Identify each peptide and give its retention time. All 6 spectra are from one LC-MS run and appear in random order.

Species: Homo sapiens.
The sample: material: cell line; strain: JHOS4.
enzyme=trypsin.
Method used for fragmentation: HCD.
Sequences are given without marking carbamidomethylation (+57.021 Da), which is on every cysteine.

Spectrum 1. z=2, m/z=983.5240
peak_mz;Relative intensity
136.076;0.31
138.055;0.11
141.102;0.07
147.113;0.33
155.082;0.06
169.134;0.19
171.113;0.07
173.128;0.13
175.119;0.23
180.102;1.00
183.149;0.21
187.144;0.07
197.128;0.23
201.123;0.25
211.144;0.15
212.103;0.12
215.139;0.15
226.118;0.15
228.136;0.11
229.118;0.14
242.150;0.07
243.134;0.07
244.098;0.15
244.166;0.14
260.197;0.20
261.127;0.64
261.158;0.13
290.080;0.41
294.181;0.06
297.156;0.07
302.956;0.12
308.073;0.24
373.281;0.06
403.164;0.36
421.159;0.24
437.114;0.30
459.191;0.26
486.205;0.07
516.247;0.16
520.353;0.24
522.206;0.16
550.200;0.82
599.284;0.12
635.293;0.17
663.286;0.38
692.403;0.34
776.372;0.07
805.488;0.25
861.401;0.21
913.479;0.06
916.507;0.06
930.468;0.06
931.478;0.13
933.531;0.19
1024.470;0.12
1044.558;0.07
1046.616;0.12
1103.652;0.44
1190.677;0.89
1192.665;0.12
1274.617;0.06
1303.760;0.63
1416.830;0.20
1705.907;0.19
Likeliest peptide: IM(+15.99)CEILSGLQLGDFLIK [secure]
Fragment annotation: {"147.113": "y1", "260.197": "y2", "373.281": "y3", "520.353": "y4", "692.403": "y6", "805.488": "y7", "933.531": "y8", "1046.616": "y9", "1103.652": "y10", "1190.677": "y11", "1303.760": "y12", "1416.830": "y13", "1705.907": "y15", "261.127": "b2", "421.159": "b3", "550.200": "b4", "663.286": "b5", "776.372": "b6", "916.507": "y8-NH3", "197.128": "b2-CH4SO", "486.205": "b4-CH4SO", "599.284": "b5-CH4SO", "522.206": "a4", "635.293": "a5", "171.113": "internal GL", "173.128": "internal LS-CO", "201.123": "internal LS", "215.139": "internal EI-CO", "242.150": "internal LQ", "243.134": "internal EI", "261.158": "internal FL", "290.080": "internal CE", "308.073": "internal M(+15.99)C", "403.164": "internal CEI", "437.114": "internal M(+15.99)CE", "516.247": "internal CEIL"}
tR = 238.5 min

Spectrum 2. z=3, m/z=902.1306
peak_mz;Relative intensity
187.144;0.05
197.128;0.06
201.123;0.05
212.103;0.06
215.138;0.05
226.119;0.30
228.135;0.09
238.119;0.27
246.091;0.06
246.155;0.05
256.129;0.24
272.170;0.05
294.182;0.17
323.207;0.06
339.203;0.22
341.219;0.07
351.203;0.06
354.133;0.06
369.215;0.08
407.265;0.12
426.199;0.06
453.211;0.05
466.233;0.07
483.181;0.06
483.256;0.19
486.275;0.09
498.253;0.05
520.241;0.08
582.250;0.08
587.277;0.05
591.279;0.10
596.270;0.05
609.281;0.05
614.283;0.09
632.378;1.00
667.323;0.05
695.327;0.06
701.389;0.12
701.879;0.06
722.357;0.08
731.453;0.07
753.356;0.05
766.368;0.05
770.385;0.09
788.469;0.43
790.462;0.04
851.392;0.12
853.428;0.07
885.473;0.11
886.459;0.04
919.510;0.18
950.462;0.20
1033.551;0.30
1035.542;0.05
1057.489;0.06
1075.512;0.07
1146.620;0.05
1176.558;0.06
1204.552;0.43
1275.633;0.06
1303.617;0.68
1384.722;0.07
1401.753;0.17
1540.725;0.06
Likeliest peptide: (-17.03)-QELPSALESHEVPGTLNMGVPQIFK [secure]
Fragment annotation: {"294.182": "y2", "407.265": "y3", "632.378": "y5", "731.453": "y6", "788.469": "y7", "919.510": "y8", "1033.551": "y9", "1146.620": "y10", "1401.753": "y13", "701.389": "y13²⁺", "609.281": "b6", "1075.512": "b10", "1204.552": "b11", "1303.617": "b12", "1384.722": "y13-NH3", "520.241": "b5-H2O", "591.279": "b6-H2O", "1057.489": "b10-H2O", "1540.725": "b15-H2O", "1176.558": "a11", "187.144": "internal TL-CO", "197.128": "internal VP", "215.138": "internal TL", "226.119": "internal PQ", "228.135": "internal LN", "238.119": "internal PSA-H2O", "246.091": "internal NM", "256.129": "internal PSA", "339.203": "internal PQI", "369.215": "internal LPSA", "453.211": "internal SHEV", "483.181": "internal ESHE", "483.256": "internal PGTLN", "486.275": "internal PQIF"}
tR = 225.4 min

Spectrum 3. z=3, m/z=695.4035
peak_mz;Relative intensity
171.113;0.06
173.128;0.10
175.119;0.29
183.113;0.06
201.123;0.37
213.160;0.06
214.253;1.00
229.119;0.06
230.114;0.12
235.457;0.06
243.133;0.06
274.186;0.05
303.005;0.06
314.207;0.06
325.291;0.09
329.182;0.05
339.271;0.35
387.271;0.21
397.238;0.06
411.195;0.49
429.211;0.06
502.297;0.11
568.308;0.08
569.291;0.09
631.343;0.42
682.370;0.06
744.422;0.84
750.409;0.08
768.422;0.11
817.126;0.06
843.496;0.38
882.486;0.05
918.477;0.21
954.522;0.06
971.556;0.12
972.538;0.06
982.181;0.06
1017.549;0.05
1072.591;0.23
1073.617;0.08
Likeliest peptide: IGNTTVISILTQVIEDLVR [secure]
Fragment annotation: {"175.119": "y1", "274.186": "y2", "387.271": "y3", "502.297": "y4", "631.343": "y5", "744.422": "y6", "843.496": "y7", "971.556": "y8", "1072.591": "y9", "171.113": "b2", "954.522": "y8-NH3", "568.308": "b6-H2O", "569.291": "b6-NH3", "682.370": "b7-NH3", "768.422": "b8-H2O", "882.486": "b9-NH3", "173.128": "internal TV-CO", "183.113": "internal TV-H2O", "201.123": "internal TV", "213.160": "internal VI", "229.119": "internal DL", "230.114": "internal TQ", "243.133": "internal IE", "314.207": "internal TVI", "329.182": "internal TQV"}
tR = 258.4 min

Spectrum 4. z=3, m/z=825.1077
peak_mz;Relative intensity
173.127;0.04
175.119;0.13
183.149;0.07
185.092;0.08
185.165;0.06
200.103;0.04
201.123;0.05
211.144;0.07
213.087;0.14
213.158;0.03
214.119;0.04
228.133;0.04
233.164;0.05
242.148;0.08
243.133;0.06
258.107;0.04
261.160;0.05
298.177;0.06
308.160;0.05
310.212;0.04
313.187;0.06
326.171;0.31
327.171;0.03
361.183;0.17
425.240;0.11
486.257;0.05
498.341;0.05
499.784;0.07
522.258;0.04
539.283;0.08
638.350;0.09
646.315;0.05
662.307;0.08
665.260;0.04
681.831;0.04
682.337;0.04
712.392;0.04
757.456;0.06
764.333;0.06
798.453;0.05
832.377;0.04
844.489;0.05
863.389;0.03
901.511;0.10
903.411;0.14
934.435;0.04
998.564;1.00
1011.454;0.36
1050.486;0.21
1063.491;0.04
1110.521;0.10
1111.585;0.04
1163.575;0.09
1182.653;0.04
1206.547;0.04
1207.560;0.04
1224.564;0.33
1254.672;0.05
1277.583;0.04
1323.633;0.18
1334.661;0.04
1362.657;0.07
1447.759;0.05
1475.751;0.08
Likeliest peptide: TRSTAEGEAFIQALPGSGTTPLLR [secure]
Fragment annotation: {"175.119": "y1", "498.341": "y4", "757.456": "y7", "844.489": "y8", "901.511": "y9", "998.564": "y10", "499.784": "y10²⁺", "646.315": "b6", "832.377": "b8", "903.411": "b9", "1050.486": "b10", "1163.575": "b11", "1362.657": "b13", "681.831": "b13²⁺", "1475.751": "b14", "1447.759": "a14", "258.107": "internal AEG", "313.187": "internal IQA", "682.337": "b13²⁺ isotope"}
tR = 178.7 min

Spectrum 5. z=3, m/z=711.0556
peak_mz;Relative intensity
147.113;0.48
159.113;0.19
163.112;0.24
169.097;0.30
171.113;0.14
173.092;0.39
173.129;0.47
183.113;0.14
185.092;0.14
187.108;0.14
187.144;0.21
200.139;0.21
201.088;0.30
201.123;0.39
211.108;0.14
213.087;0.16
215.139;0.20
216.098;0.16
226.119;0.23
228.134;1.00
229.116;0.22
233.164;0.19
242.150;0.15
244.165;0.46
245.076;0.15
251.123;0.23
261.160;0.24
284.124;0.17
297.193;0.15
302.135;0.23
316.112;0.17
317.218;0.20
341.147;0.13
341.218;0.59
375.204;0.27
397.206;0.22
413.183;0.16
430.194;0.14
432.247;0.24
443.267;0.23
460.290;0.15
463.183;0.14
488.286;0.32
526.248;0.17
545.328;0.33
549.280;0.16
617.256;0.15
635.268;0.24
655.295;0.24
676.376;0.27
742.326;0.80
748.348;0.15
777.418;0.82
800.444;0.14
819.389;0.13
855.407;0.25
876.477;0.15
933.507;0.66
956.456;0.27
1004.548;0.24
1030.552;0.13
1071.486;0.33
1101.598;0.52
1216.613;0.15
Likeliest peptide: LNLFIGASVDPAGVTMIDAVK [secure]
Fragment annotation: {"147.113": "y1", "317.218": "y3", "159.113": "y3²⁺", "432.247": "y4", "545.328": "y5", "676.376": "y6", "777.418": "y7", "876.477": "y8", "933.507": "y9", "1004.548": "y10", "1101.598": "y11", "1216.613": "y12", "228.134": "b2", "341.218": "b3", "488.286": "b4", "1030.552": "b10", "211.108": "b2-NH3", "200.139": "a2", "460.290": "a4", "216.098": "internal GAS", "226.119": "internal PAG", "242.150": "internal IGA", "284.124": "internal DPA", "302.135": "internal SVD", "341.147": "internal DPAG", "375.204": "internal NLF"}
tR = 228.9 min

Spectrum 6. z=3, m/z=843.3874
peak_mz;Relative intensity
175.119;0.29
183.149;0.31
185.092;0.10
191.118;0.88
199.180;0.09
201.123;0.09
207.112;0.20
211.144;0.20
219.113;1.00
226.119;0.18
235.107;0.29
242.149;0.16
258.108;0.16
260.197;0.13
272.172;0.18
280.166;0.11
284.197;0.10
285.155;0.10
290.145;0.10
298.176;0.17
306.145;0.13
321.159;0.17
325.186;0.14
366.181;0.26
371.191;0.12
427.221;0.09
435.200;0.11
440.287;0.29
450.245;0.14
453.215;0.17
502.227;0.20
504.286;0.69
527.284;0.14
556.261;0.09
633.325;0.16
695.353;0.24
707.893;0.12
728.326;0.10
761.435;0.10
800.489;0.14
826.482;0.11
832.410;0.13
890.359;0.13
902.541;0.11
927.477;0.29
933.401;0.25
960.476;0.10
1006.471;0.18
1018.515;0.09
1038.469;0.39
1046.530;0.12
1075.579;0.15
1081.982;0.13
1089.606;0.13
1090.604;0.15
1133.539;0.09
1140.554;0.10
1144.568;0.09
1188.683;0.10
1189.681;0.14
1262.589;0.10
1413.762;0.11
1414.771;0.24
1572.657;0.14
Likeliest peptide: FAFSPLSEEEEEDEQKEPM(+15.99)LK [secure]
Fragment annotation: {"260.197": "y2", "504.286": "y4", "633.325": "y5", "761.435": "y6", "1018.515": "y8", "1133.539": "y9", "1262.589": "y10", "933.401": "y15²⁺", "1038.469": "y17²⁺", "1081.982": "y18²⁺", "219.113": "b2", "366.181": "b3", "453.215": "b4", "440.287": "y4-CH4SO", "1006.471": "y17-CH4SO²⁺", "435.200": "b4-H2O", "191.118": "a2", "280.166": "internal SPL-H2O", "298.176": "internal SPL", "306.145": "internal AFS", "427.221": "internal PLSE", "556.261": "internal PLSEE"}
tR = 138.5 min